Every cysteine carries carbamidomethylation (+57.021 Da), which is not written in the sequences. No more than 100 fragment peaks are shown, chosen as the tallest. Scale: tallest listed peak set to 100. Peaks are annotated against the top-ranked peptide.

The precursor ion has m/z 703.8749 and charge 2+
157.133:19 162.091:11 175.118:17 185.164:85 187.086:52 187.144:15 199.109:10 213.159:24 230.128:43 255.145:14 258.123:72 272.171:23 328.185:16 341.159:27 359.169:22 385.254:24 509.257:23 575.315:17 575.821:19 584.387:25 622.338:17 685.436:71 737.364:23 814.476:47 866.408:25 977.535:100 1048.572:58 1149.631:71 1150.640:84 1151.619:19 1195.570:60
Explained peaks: 175.12 (y1), 230.13 (a2), 255.15 (y2-NH3), 258.12 (b2), 272.17 (y2), 341.16 (b3-H2O), 359.17 (b3), 385.25 (y3), 575.32 (y10++), 575.82 (y10++ M+1), 584.39 (y5), 685.44 (y6), 814.48 (y7), 977.54 (y8), 1048.57 (y9), 1149.63 (y10), 1150.64 (y10 M+1)
First choice: AWTAYETAKLPR (prob. 99%)
Modified residues: none
Molecular formula: C65H99N17O18
Calculated mass: 1405.7354 Da
Precursor error: -0.1 ppm
Share of listed intensity explained: 65%
Bonds covered: 9 of 11
Observed mass: 1405.735 Da
Order not fixed by the main ion series: A1-W2, A8-K9

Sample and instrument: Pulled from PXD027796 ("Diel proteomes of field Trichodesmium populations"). Hand-picked colonies rinsed in filtered seawater, collected on 0.2 µm filters and flash frozen; SDS protein extraction, tube-gel trypsin digestion; 4 h C18 nanoLC gradient on a Q Exactive HF, MS1 m/z 380-1280, data-dependent acquisition. The sample: organism: Trichodesmium; material: colonies of mixed morphology; setting: open ocean surface, subtropical Atlantic; extract: SDS protein extract, tryptic digest. The proteins had been digested by trypsin. Instrument of acquisition: Q Exactive HF.